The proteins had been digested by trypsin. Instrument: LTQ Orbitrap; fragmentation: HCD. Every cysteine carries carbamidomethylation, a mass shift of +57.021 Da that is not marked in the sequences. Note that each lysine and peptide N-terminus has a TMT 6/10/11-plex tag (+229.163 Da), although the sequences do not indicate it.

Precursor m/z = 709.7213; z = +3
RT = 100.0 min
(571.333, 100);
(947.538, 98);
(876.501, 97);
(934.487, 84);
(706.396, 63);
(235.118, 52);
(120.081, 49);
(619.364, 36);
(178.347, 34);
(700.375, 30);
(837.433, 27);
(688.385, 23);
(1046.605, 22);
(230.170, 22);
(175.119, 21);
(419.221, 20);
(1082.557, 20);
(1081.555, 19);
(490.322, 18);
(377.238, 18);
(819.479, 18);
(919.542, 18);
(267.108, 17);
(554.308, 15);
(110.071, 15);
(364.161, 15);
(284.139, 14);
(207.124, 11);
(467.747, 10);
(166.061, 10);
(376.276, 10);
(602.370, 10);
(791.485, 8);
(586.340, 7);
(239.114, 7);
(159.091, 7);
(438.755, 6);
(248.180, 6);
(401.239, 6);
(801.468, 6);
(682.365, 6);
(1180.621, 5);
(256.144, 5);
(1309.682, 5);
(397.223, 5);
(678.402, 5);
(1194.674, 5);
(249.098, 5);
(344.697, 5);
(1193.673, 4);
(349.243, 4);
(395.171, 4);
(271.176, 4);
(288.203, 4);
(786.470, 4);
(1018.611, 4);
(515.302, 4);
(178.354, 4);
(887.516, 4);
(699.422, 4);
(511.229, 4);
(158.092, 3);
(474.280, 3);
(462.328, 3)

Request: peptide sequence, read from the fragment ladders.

In neutral form, the 3+ precursor at m/z 709.7213 has a mass of 2126.142 Da.

For the y series, read from the C-terminus and start from water plus a proton (19.018):
y1 175.119: +156.101 = R
y2 288.203: +113.084 = L/I
y3 474.280: +186.077 = W
y4 571.333: +97.053 = P
y5 700.375: +129.042 = E
y6 837.433: +137.058 = H
y7 934.487: +97.054 = P
y8 1081.555: +147.068 = F
y9 1180.621: +99.066 = V
Subtract the last y ion from the whole peptide (MH+): 946.53 = an open gap

Beginning at a proton (1.007), read the b ions from the N-terminus:
b1 377.238: +376.231 = F with the terminal +229.16
b2 490.322: +113.084 = L/I
b3 619.364: +129.042 = E
b4 706.396: +87.032 = S
b5 819.479: +113.083 = L/I
b6 876.501: +57.022 = G
b7 947.538: +71.037 = A
b8 1046.605: +99.067 = V
b9 1193.673: +147.068 = F

The matched peptide is FLESLGAVFPHEPWLR, calculated mass 2126.152 Da. Telling L from I takes more than these masses.

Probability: 99%
Assigned peaks:
175.119 → y1 +R
288.203 → y2 +L
474.280 → y3 +W
571.333 → y4 +P
700.375 → y5 +E
837.433 → y6 +H
419.221 → y6^2
934.487 → y7 +P
467.747 → y7^2
1081.555 → y8 +F
1180.621 → y9 +V
377.238 → b1 +F
490.322 → b2 +L
619.364 → b3 +E
706.396 → b4 +S
819.479 → b5 +L
876.501 → b6 +G
947.538 → b7 +A
1046.605 → b8 +V
1193.673 → b9 +F
158.092 → y1-17
271.176 → y2-17
554.308 → y4-17
682.365 → y5-18
688.385 → b4-18
801.468 → b5-18
349.243 → a1
462.328 → a2
678.402 → a4
791.485 → a5
919.542 → a7
1018.611 → a8
207.124 → internal PH-28
235.118 → internal PH
239.114 → internal HE-28
249.098 → internal HE-18
256.144 → internal PW-28
267.108 → internal HE
284.139 → internal PW
364.161 → internal PHE
397.223 → internal PWL
511.229 → internal FPHE
110.071 → imm. H
120.081 → imm. F
159.091 → imm. W
230.170 → intact tag
1082.557 → y8 13C
1194.674 → b9 13C